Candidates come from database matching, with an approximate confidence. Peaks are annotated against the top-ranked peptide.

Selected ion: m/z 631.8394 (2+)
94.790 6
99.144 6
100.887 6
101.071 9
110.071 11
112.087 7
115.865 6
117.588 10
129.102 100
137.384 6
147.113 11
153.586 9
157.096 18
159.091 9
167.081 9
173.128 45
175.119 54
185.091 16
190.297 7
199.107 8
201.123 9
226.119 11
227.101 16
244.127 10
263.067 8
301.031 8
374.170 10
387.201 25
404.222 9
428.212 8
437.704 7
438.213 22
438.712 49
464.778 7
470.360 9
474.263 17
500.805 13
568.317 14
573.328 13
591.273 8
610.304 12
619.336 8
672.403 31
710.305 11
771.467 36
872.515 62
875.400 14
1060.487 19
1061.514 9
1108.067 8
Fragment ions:
175.119,y1 +R
474.263,y4 +AVE
573.328,y5 +V
672.403,y6 +V
771.467,y7 +V
872.515,y8 +T
500.805,y9²⁺ +K
263.067,b2 +M(+15.99)D
591.273,b5 +KTV
428.212,b4-CH4SO
112.087,immonium R-NH3
Sequence: M(+15.99)DKTVVVAVER
Confidence: 0.99
Alternative assignments: -
PTMs: oxidation on M1 | Elemental formula: C53H95N15O18S | Calculated monoisotopic mass: 1261.6700 Da | Precursor mass error: -4.6 ppm | Observed mass: 1261.664 Da | Order not shown by the fragments: M1-D2, A8-E10

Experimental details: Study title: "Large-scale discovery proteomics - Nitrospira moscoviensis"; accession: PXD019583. The sample originates from Nitrospira moscoviensis. Recorded for this sample: run type: fraction series; strain: M-1; genome: NZ_CP011801.1; material: cells; medium: NOB mineral salts medium with nitrite; setting: membrane bioreactor, steady state; extract: soluble protein fraction, high pH reversed-phase fractionated; fraction: high pH fraction 3. Digest: trypsin. Acquisition was done on Q Exactive.